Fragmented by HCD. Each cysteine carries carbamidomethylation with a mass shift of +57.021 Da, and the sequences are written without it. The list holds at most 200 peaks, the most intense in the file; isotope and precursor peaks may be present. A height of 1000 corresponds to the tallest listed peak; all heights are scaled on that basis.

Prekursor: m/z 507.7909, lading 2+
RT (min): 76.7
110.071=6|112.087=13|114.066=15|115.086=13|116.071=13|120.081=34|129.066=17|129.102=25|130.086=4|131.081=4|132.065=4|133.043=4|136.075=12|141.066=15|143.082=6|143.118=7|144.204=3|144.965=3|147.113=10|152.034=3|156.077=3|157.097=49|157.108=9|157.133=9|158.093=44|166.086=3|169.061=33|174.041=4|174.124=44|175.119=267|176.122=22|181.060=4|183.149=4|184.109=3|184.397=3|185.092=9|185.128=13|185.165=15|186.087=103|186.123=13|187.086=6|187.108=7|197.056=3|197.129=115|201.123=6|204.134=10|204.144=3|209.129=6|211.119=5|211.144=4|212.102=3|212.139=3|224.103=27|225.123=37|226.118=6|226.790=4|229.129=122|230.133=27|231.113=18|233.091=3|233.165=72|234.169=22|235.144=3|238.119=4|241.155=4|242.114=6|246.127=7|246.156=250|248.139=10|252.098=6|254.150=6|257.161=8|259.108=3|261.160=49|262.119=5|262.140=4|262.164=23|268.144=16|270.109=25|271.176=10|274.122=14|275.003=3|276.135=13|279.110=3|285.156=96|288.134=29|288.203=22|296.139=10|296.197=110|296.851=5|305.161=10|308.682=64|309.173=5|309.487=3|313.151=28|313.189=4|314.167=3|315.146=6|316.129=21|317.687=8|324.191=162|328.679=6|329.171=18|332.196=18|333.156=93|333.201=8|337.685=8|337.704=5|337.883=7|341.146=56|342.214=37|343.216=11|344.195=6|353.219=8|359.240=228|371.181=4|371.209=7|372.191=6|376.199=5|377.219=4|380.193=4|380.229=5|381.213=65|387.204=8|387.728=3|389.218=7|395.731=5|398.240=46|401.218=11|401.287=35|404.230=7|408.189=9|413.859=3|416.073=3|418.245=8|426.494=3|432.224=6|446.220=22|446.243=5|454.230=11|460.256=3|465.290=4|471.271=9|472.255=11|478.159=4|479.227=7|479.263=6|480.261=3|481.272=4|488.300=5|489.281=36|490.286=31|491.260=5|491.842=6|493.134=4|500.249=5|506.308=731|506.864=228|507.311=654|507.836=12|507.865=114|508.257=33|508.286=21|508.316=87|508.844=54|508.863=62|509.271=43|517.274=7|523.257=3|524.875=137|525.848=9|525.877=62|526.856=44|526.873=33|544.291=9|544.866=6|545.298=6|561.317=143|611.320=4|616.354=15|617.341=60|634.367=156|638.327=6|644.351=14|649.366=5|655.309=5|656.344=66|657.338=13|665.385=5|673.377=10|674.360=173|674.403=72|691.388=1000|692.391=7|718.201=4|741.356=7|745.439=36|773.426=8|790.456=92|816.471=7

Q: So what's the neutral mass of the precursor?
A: (m/z − 1.00728) × 2 = 1013.567 Da.

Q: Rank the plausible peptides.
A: [-17.0265]-QLVGQFIAR 99%

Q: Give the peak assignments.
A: 112.087 = immonium R-NH3, 120.081 = immonium F, 129.102 = int(VG-CO), 157.097 = int(VG), 157.108 = y1-H2O+, 157.133 = int(IA-CO), 158.093 = y1-NH3+, 175.119 = y1+, 176.122 = y1+ M+1, 185.128 = int(IA), 186.087 = int(GQ), 197.129 = a2+, 225.123 = b2+, 229.129 = y2-NH3+, 230.133 = y2-NH3+ M+1, 233.165 = int(FI-CO), 234.169 = int(FI-CO) M+1, 246.156 = y2+, 248.139 = int(QF-CO), 261.160 = int(FI), 276.135 = int(QF), 285.156 = int(VGQ), 296.197 = a3+, 309.173 = y5-NH3++, 317.687 = y5++, 324.191 = b3+, 332.196 = int(FIA), 333.156 = int(GQF), 333.201 = int(FIA) M+1, 337.685 = y6-NH3++, 342.214 = y3-NH3+, 343.216 = y3-NH3+ M+1, 353.219 = a4+, 359.240 = y3+, 381.213 = b4+, 389.218 = int(QFI), 395.731 = y7++, 398.240 = int(LVGQ), 432.224 = int(VGQF), 460.256 = int(QFIA), 488.300 = y4-H2O+, 489.281 = y4-NH3+, 491.260 = b5-H2O+, 617.341 = y5-NH3+, 634.367 = y5+, 638.327 = b6-H2O+, 656.344 = b6+, 674.360 = y6-NH3+, 691.388 = y6+, 692.391 = y6+ M+1, 773.426 = y7-NH3+, 790.456 = y7+